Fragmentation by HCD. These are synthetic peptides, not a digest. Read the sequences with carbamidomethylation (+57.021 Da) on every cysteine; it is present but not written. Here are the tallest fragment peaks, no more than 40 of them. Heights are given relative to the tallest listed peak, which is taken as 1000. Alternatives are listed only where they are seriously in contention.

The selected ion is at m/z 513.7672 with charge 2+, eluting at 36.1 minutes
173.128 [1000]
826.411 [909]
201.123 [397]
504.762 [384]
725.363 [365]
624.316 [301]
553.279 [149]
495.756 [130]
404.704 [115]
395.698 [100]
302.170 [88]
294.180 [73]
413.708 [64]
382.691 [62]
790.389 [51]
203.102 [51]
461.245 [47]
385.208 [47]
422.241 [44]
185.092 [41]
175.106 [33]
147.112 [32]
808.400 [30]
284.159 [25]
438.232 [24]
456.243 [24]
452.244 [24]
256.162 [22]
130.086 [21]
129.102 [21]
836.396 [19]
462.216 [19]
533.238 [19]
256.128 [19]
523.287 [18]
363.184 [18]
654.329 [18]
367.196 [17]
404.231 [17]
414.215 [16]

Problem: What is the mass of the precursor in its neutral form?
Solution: 1025.520 Da, which is the difference m/z − 1.00728 multiplied by 2.

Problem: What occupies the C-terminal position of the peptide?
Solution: K = lysine.

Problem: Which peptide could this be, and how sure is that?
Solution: SLTTAMQFK
P(correct): 0.99

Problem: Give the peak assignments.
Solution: 147.112 y1 | 294.180 y2 | 422.241 y3 | 553.279 y4 | 624.316 y5 | 725.363 y6 | 363.184 y6++ | 826.411 y7 | 413.708 y7++ | 201.123 b2 | 302.170 b3 | 129.102 y1-H2O | 130.086 y1-NH3 | 404.231 y3-H2O | 808.400 y7-H2O | 404.704 y7-H2O++ | 461.245 y8-H2O++ | 284.159 b3-H2O | 385.208 b4-H2O | 456.243 b5-H2O | 173.128 a2 | 504.762 parent-H2O++ | 175.106 internal TT-CO | 185.092 internal TT-H2O | 203.102 internal TT

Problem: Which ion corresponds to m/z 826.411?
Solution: Peak at m/z 826.411, assigned y7: the last 7 residues (TTAMQFK), charge 1+.